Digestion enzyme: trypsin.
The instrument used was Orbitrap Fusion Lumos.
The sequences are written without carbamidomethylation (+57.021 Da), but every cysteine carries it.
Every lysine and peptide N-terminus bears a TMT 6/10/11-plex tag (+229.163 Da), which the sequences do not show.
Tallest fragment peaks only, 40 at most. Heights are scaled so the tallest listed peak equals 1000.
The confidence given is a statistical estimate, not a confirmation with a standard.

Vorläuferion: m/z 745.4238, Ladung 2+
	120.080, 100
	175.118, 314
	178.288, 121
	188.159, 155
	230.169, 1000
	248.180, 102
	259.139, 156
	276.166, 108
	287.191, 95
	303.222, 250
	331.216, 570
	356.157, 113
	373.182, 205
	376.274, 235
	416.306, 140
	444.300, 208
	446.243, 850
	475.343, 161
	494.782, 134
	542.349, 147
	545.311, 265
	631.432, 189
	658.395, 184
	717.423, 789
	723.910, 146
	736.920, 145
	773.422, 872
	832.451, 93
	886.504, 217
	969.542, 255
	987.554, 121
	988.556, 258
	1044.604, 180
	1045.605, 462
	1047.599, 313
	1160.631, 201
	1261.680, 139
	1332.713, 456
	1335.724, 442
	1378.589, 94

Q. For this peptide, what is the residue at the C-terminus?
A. R, that is, arginine.

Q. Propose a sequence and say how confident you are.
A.
* TDVLDLTINTR - 0.99

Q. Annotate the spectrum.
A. 175.118 y1, 276.166 y2, 717.423 y6, 832.451 y7, 1044.604 y9, 331.216 b1, 446.243 b2, 545.311 b3, 658.395 b4, 773.422 b5, 886.504 b6, 987.554 b7, 259.139 y2-NH3, 373.182 y3-NH3, 969.542 b7-H2O, 303.222 a1, 230.169 cleaved tag

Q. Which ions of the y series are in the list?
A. y1, y2, y6, y7 and y9.

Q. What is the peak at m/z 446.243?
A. m/z 446.243 is due to b2, that is, the first 2 residues (TD), charge 1+.

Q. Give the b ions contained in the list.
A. b1, b2, b3, b4, b5, b6 and b7.

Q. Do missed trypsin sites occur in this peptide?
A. The peptide contains none.